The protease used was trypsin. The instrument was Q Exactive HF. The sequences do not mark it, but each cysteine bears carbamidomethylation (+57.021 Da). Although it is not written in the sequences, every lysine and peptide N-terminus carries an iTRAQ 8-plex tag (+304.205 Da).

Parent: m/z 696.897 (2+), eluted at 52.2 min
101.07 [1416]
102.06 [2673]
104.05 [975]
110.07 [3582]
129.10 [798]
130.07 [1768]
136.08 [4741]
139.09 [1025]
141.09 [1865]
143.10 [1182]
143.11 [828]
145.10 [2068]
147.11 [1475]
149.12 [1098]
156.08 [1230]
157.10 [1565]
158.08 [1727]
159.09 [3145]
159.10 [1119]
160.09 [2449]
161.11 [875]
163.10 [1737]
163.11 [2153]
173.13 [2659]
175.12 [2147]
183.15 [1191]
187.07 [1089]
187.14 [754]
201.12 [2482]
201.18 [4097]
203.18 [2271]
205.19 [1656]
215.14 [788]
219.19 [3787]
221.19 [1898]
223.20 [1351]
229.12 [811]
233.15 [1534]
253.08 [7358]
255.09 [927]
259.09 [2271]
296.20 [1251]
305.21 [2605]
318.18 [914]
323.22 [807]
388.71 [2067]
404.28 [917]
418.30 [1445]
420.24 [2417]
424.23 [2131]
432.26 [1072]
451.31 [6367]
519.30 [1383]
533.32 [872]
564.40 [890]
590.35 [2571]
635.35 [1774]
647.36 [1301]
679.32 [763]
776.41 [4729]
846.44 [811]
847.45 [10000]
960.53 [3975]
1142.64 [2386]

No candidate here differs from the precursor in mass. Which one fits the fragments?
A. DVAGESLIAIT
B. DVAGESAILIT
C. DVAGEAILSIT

C - DVAGEAILSIT. Totals of matched b and y ions: 6 for A, 6 for B and 8 for C.

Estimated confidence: 99%
Ion assignments: 233.15 is y2 +IT, 420.24 is b1 +D, 519.30 is b2 +V, 590.35 is b3 +A, 647.36 is b4 +G, 776.41 is b5 +E, 847.45 is b6 +A, 960.53 is b7 +I, 102.06 is y1-H2O, 215.14 is y2-H2O, 1142.64 is b9-H2O